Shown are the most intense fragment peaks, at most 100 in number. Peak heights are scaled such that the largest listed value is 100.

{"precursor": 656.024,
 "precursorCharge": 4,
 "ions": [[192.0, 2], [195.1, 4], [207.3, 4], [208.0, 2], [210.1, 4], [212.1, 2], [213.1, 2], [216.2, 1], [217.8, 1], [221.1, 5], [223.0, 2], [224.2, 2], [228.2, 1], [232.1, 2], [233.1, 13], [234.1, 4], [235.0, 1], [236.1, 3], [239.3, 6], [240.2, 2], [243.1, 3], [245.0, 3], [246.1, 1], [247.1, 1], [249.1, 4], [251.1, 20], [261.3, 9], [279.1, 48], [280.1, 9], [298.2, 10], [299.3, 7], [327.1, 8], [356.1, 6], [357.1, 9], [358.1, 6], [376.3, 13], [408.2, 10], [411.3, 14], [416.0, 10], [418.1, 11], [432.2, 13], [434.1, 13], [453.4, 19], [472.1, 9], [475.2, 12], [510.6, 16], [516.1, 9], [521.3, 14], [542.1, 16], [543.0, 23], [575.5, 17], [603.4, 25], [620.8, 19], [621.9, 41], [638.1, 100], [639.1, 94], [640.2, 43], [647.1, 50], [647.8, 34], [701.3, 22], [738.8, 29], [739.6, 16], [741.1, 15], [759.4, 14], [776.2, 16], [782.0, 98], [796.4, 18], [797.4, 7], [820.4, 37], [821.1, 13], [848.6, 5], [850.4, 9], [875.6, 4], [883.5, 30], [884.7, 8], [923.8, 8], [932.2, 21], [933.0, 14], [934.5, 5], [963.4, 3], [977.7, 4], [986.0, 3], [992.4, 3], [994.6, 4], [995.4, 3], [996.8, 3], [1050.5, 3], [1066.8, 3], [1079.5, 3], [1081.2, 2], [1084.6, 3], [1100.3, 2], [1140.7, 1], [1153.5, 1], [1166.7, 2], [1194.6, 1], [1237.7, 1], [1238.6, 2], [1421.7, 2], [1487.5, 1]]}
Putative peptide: YDEITHPPSTTDDEN(deam)GDKNDN(deam)GGK (85%) / YDEITHPPSTTDDENGDKN(deam)DN(deam)GGK (5%) / YDEITHPPSTTDDEN(deam)GDKN(deam)DNGGK (5%)
Elemental formula: C106H157N29O49; Calculated monoisotopic mass: 2620.0685 Da; Bonds covered: 12 of 23; Taxon: Saccharomyces cerevisiae; Precursor neutral mass: 2620.067 Da; Order not shown by the fragments: T5-H6, P8-T10, T11-D13, G16-D20, G22-K24
Ions assigned for the first candidate:
y3-18: 243.1
a2: 251.1
y3: 261.3
b2: 279.1
y4: 376.3
b3: 408.2
y9^2+: 453.4
y10^2+: 510.6
b4: 521.3
y11^2+: 575.5
b11^2+ or y18^3+: 621.9
y20^3+: 701.3
y21^3+: 738.8
y14^2+: 741.1
b6: 759.4
y22^3+: 782.0
y23^3+: 820.4
y17^2+: 883.5
y18^2+: 932.2

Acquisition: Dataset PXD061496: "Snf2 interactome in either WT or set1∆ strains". Origin (species): Saccharomyces cerevisiae. The sample: material: Snf2-GFP affinity purification; extract: GFP nanobody pull-down, in-gel trypsin digest. The sample was digested using trypsin. Spectrometer: Orbitrap Fusion. Fragment m/z values are accurate only to about 0.5.